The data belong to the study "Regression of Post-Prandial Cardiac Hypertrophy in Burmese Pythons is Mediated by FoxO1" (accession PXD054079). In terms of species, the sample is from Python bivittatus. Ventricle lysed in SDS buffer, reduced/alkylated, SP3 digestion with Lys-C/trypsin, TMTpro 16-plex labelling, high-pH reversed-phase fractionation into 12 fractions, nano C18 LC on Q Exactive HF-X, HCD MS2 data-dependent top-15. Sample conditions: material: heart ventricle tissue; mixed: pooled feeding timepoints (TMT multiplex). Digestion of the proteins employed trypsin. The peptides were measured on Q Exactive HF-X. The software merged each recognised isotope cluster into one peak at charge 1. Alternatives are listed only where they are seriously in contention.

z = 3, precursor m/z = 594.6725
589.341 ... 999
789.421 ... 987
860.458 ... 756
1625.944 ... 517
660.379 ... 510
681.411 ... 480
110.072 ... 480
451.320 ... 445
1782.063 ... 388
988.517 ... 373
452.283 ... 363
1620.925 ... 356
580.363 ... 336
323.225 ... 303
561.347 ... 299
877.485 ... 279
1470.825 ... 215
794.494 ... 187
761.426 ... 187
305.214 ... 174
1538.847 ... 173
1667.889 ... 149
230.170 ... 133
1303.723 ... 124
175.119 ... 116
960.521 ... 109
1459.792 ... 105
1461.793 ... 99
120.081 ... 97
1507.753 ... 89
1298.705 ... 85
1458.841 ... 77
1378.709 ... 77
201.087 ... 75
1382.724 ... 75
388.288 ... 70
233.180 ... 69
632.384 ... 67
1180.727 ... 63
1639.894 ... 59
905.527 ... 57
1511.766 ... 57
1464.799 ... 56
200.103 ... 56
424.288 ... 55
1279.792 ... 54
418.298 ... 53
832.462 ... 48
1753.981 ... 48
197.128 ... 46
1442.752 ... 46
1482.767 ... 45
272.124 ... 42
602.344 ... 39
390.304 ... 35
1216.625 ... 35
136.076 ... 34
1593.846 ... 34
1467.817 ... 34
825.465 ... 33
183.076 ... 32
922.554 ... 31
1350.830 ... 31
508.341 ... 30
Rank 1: [TMTpro]-FHAEAQLTEK[TMTpro]
Certainty: firm
Modified residues: a TMTpro tag on the N-terminus and a TMTpro tag on K10
Formula: C68[13C]14H130N16[15N]4O23
Calculated monoisotopic mass: 1780.9969 Da
Mass error: -0.7 ppm
Explained intensity: 63%
Bonds covered: 9 of 9
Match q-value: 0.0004
Protein match: Nuclear pore complex protein Nup155 (NUP155, A0A9F2QZP2)
Protein positions: 765-774
Organism: Python bivittatus
Labelled peaks: 589.341 b2; 789.421 b4; 860.458 b5; 660.379 b3; 681.411 y3; 110.072 Imm-H; 451.320 y1; 988.517 b6; 452.283 b1; 580.363 y2; 561.347 a2; 794.494 y4; 761.426 a4; 305.214 intact tag; 960.521 a6; 120.081 Imm-F; 201.087 internal-AE; 632.384 a3; 905.527 y5-NH3; 200.103 internal-AQ; 424.288 a1; 832.462 a5; 272.124 internal-AEA; 183.076 internal-AE-H2O; 922.554 y5